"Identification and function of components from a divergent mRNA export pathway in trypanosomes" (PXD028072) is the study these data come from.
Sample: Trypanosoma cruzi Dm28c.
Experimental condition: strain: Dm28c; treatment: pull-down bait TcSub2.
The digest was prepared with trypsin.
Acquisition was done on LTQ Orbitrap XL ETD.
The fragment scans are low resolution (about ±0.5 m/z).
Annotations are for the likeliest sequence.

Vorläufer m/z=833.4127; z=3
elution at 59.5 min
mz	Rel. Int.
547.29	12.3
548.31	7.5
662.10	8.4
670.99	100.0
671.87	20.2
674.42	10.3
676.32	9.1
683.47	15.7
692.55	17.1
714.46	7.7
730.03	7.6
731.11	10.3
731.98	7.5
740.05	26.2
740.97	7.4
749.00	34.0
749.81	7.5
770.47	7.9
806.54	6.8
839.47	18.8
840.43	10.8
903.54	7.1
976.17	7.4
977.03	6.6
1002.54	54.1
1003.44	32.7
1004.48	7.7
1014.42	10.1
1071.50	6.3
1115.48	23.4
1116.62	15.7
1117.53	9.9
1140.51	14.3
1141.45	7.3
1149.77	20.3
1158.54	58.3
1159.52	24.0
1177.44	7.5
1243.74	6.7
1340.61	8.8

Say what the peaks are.
- y4, 547.29
- y5, 676.32
- y6, 839.47
- y7, 1002.54
- y8, 1115.48
- y9, 1243.74
- y10, 1340.61
- y10++, 670.99
- y11++, 714.46
- y19++, 1149.77
- b7, 770.47
- b9, 1014.42
- b10, 1071.50
- b11, 1158.54
- b13++, 692.55
- b14++, 749.00
- y10-H2O++, 662.10
- b13-H2O++, 683.47
- b14-H2O++, 740.05
- b11-H2O or y19-H2O++, 1140.51
- y6 isotope, 840.43
- y7 isotope, 1003.44
- y8 isotope, 1116.62
- b11 isotope, 1159.52

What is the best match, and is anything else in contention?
{"SLGNLREDEGSPQLYYEWITK": "near certain"}

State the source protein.
Aminopeptidase (TCDM_05225, V5BNS5), residues 199 to 219.

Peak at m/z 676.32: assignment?
The peak at m/z 676.32 is the ion y5, which here means the last 5 residues (EWITK), charge 1+.

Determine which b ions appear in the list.
b7, b9, b10, b11, b13 and b14.